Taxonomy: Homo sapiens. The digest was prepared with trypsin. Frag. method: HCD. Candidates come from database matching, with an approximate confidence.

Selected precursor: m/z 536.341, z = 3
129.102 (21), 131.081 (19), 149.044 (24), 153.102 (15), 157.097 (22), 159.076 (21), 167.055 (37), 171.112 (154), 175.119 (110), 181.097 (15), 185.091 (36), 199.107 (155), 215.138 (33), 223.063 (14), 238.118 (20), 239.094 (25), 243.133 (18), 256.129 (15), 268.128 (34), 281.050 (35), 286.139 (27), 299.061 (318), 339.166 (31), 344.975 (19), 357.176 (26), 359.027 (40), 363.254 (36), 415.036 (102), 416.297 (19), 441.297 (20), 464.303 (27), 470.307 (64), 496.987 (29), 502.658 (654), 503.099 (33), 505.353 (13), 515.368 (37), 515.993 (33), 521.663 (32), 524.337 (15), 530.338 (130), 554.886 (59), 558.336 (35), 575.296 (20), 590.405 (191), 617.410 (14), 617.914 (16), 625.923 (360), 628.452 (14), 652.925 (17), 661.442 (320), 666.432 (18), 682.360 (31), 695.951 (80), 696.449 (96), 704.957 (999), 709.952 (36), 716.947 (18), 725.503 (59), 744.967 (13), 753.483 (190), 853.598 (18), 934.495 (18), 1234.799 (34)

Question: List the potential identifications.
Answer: TPSAAAVRKPIVLKR
Estimated confidence: 0.99
Other possibilities: none in contention

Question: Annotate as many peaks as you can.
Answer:
- 175.119: y1
- 416.297: y3
- 515.368: y4
- 628.452: y5
- 725.503: y6
- 363.254: y6^2
- 853.598: y7
- 505.353: y8^2
- 554.886: y9^2
- 590.405: y10^2
- 625.923: y11^2
- 661.442: y12^2
- 441.297: y12^3
- 704.957: y13^2
- 470.307: y13^3
- 753.483: y14^2
- 502.658: y14^3
- 199.107: b2
- 286.139: b3
- 357.176: b4
- 716.947: b14^2
- 617.410: y11-17^2
- 652.925: y12-17^2
- 695.951: y13-18^2
- 696.449: y13-17^2
- 744.967: y14-17^2
- 181.097: b2-18
- 268.128: b3-18
- 339.166: b4-18
- 171.112: a2
- 530.338: p-18^3
- 131.081: internal SA-28
- 157.097: internal PS-28
- 159.076: internal SA
- 185.091: internal PS
- 238.118: internal PSA-18
- 256.129: internal PSA
- 617.914: y11-17^2 isotope